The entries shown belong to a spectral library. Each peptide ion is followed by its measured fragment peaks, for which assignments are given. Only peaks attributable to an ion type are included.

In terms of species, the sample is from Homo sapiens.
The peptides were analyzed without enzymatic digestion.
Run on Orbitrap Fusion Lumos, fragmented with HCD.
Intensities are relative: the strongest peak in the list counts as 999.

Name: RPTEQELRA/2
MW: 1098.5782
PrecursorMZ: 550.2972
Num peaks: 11
229.129 128 y2-17
359.240 579 y3
472.246 113 y8(2+)
505.772 243 b8(2+)
541.292 479 precursor-18(2+)
541.785 999 precursor-17(2+)
616.340 116 y5
713.359 126 a6
741.353 659 b6
854.438 181 b7
943.484 475 y8
Conf.: very strong

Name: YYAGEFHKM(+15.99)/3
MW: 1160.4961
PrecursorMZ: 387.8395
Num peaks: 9
110.071 197 Imm-H
120.081 133 Imm-F
136.076 999 Imm-Y
294.148 89 y2
299.139 81 a2
418.191 82 y7(2+)
431.207 82 y3
578.275 71 y4
764.341 71 y6
Conf.: very strong

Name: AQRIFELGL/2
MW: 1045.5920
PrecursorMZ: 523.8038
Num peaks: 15
120.081 311 Imm-F
132.102 244 y1
171.113 92 y2-18
189.124 506 y2
302.208 68 y3
356.204 74 b3
373.204 62 b6(2+)
469.289 59 b4
616.357 131 b5
717.406 100 a6
745.400 999 b6
830.489 180 a7
847.505 66 y7
858.484 598 b7
915.506 467 b8
Conf.: very strong

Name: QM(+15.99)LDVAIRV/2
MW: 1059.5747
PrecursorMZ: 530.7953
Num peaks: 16
229.118 40 LD internal
258.091 51 b2-18
259.075 372 b2-17
274.188 112 y2
276.101 87 b2
372.159 106 b3-17
387.271 117 y3
458.309 476 y4
472.255 207 b8(2+)
486.203 38 b4-18
487.185 235 b4-17
521.789 999 precursor-18(2+)
557.377 364 y5
586.254 42 b5-17
672.404 515 y6
785.488 569 y7
Conf.: very strong

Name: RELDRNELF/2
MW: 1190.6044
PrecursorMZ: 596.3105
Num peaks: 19
120.081 125 Imm-F
166.086 108 y1
335.685 117 b5(2+)
384.193 73 b6-17(2+)
392.707 85 b6(2+)
448.714 113 b7-17(2+)
457.228 439 b7(2+)
513.769 196 b8(2+)
514.263 462 b4
587.306 106 precursor-18(2+)
587.797 999 precursor-17(2+)
653.340 53 b5-17
678.358 314 y5
767.379 144 b6-17
793.386 63 y6
896.422 337 b7-17
906.469 135 y7
1009.506 64 b8-17
1035.511 177 y8
Conf.: very strong

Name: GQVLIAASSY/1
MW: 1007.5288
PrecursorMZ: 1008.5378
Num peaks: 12
186.087 554 b2
256.166 73 IAA internal
285.155 999 b3
298.212 101 LIA internal
326.244 102 VLI internal
341.219 73 QVL internal
370.244 185 a4
398.240 478 b4
483.330 87 a5
511.324 137 b5
582.367 80 b6
653.399 73 b7
Conf.: very strong